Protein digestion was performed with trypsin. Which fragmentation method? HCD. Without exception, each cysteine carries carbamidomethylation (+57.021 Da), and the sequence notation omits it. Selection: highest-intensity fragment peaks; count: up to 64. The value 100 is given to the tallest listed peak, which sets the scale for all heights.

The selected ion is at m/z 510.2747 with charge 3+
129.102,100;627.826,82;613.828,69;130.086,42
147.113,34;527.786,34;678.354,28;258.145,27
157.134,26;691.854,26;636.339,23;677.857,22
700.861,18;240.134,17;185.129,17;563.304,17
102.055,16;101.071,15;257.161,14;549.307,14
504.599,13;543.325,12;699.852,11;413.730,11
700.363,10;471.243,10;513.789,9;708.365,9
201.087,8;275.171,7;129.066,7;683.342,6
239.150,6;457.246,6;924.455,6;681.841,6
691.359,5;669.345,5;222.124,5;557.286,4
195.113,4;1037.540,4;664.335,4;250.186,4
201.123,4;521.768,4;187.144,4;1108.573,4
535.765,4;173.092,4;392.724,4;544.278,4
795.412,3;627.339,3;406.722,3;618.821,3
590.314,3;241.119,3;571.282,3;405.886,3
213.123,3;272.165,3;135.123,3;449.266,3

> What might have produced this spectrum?
#1 LAEERARVEAEQK (confidence 99%)

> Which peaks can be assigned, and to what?
m/z 101.071: imm. Q
m/z 102.055: imm. E
m/z 129.102: y1-H2O
m/z 130.086: y1-NH3
m/z 147.113: y1
m/z 157.134: a2
m/z 173.092: AE-CO internal
m/z 185.129: b2
m/z 201.087: AE internal
m/z 257.161: y2-H2O
m/z 258.145: y2-NH3
m/z 275.171: y2
m/z 405.886: y10^3
m/z 413.730: b7^2
m/z 504.599: precursor-NH3^3
m/z 527.786: b9^2
m/z 563.304: b10^2
m/z 618.821: b11-H2O^2
m/z 627.826: b11^2
m/z 664.335: y11-NH3^2
m/z 683.342: b12-NH3^2
m/z 691.854: b12^2
m/z 699.852: y12-NH3^2
m/z 708.365: y12^2
m/z 1037.540: b9-NH3
m/z 1108.573: b10-NH3